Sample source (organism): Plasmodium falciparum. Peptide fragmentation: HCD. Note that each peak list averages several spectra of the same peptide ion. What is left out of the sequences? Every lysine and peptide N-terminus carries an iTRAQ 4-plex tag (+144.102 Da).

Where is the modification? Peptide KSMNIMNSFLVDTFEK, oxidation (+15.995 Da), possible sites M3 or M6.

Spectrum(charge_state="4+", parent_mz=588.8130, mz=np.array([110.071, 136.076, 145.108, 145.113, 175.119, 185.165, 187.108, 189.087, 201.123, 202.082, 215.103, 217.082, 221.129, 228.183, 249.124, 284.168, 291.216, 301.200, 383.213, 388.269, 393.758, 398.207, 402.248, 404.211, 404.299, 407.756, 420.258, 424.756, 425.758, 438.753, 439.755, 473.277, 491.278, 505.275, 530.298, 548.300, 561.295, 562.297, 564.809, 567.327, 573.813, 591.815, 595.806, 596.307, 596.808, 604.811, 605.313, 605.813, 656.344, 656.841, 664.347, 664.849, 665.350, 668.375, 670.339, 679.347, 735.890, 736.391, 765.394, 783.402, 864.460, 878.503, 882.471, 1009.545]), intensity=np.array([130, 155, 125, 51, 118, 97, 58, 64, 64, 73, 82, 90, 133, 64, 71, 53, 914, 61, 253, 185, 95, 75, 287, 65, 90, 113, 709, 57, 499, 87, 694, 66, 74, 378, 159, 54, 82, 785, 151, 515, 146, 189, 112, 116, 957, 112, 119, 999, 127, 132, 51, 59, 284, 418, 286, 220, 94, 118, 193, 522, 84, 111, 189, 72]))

The modification sits at M3, so the peptide is KSM[Oxidation]NIMNSFLVDTFEK. M3 accounts for b5²⁺ at 439.755 and b5 at 878.503, which M6 cannot do.

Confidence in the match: 0.99
Annotation: y1 = 291.216; y2 = 420.258; y3 = 567.327; y3²⁺ = 284.168; y4 = 668.375; y5 = 783.402; y6 = 882.471; b4²⁺ = 383.213; b5 = 878.503; b5²⁺ = 439.755; b6 = 1009.545; b6²⁺ = 505.275; b7²⁺ = 562.297; b8²⁺ = 605.813; b9²⁺ = 679.347; b10²⁺ = 735.890; y2-H2O = 402.248; y6-H2O = 864.460; b8-H2O²⁺ = 596.808; b9-H2O²⁺ = 670.339; internal-VD-CO = 187.108; internal-DT-CO = 189.087; internal-NS = 202.082; internal-VD = 215.103; internal-DT = 217.082; internal-TF-CO = 221.129; internal-TF = 249.124; tag ion = 145.108; b10²⁺ isotope = 736.391